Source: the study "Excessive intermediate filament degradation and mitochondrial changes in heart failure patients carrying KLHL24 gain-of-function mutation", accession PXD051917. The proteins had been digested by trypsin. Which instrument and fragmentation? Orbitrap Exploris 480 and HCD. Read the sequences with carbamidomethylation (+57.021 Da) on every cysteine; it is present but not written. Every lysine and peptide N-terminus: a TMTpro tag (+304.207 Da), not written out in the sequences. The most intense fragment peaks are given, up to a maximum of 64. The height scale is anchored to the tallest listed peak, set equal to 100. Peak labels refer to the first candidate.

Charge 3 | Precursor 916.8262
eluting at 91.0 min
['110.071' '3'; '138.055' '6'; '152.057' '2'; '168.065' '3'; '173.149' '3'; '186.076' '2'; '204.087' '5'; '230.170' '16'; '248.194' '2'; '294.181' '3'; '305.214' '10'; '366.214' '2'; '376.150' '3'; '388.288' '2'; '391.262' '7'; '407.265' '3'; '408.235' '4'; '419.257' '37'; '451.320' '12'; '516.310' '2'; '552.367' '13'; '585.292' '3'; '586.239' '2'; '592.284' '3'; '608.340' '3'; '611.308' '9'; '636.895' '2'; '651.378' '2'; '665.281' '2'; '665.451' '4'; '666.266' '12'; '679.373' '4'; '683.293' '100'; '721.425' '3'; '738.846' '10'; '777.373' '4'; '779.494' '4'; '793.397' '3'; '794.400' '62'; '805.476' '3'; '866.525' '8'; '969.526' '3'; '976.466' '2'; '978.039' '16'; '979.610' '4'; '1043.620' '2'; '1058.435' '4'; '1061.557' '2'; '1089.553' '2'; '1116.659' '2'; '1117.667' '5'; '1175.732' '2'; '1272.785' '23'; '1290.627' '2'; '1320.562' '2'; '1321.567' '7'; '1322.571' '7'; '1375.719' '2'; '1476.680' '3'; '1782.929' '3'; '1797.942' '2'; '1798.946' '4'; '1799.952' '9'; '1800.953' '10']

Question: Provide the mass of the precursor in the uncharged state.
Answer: 2747.457 Da [(m/z − 1.00728) × 3].

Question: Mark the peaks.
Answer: 294.181 int PPV, 305.214 intact tag, 376.150 int PYD, 391.262 a1, 407.265 int PPVI, 408.235 int PPGR, 419.257 b1, 451.320 y1, 516.310 b2, 552.367 y2, 586.239 int PGRCD, 608.340 int PPVISN, 636.895 y9^2+, 651.378 a3, 665.451 y3, 679.373 b3, 683.293 int PPGRCD, 738.846 b10^2+, 777.373 b4-NH3, 779.494 y4, 794.400 b4, 866.525 y5, 969.526 y15-NH3^2+, 978.039 y15^2+, 979.610 y6, 1175.732 y8, 1272.785 y9, 1476.680 b10

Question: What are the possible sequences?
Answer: NPYDPPGRCDPPVISNITK
Probability: 0.99
Could also be: n/a

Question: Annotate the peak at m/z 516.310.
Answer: Ion b2 is the peak at m/z 516.310: the first 2 residues (NP), charge 1+.

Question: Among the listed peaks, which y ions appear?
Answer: y1, y2, y3, y4, y5, y6, y8, y9 and y15.

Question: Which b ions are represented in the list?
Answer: b1, b2, b3, b4 and b10.

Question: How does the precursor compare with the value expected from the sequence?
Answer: The mass error is +0.2 ppm, as the calculated m/z is 916.8260.